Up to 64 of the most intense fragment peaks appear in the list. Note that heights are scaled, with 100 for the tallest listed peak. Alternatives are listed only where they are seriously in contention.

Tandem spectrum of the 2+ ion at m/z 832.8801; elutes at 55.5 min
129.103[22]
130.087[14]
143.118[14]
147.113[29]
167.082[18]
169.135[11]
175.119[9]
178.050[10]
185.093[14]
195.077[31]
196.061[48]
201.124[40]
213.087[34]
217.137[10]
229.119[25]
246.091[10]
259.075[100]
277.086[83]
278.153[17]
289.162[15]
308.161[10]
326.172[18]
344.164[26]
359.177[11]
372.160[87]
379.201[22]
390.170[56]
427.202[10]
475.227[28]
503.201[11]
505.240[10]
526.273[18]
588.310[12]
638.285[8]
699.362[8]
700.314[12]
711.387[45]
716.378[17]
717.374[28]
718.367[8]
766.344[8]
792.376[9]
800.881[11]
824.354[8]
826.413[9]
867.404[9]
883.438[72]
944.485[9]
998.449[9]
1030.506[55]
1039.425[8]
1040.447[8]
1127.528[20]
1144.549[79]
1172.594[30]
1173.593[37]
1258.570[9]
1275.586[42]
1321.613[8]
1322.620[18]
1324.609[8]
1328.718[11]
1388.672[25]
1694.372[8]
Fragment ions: y(1) (147.113), y(2) (278.153), y(3) (379.201), y(4) (526.273), y(5) (711.387), y(6) (826.413), y(7) (883.438), y(8) (1030.506), y(9) (1144.549), y(10) (1275.586), y(11) (1388.672), b(2) (277.086), b(3) (390.170), y(1)-H2O (129.103), y(1)-NH3 (130.087), y(9)-NH3 (1127.528), y(10)-NH3 (1258.570), b(2)-CH4SO (213.087), b(2)-H2O (259.075), b(3)-CH4SO (326.172), b(3)-H2O (372.160), b(4)-H2O (503.201), parent-CH4SO++ (800.881), MN internal (246.091), LMN internal (359.177), FGDK[Carbamidomethyl] internal (505.240)
Top hit: EM[Oxidation]LMNFGDK[Carbamidomethyl]FTMK
Confidence in the match: 90%
Mods: oxidation on M2 and carbamidomethylation on K9; Calculated monoisotopic mass: 1663.7408 Da; Error: +2.9 ppm; Share of listed intensity explained: 60%; Bond coverage: 11 of 12; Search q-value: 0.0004; Order not fixed by the main ion series: E1-M2

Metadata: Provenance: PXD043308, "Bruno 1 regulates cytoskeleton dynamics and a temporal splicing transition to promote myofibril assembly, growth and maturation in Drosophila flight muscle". Organism: Drosophila melanogaster. Recorded for this sample: material: flight muscle. The sample was digested using trypsin. Tandem mass spectra were obtained on Q Exactive HF by means of HCD fragmentation.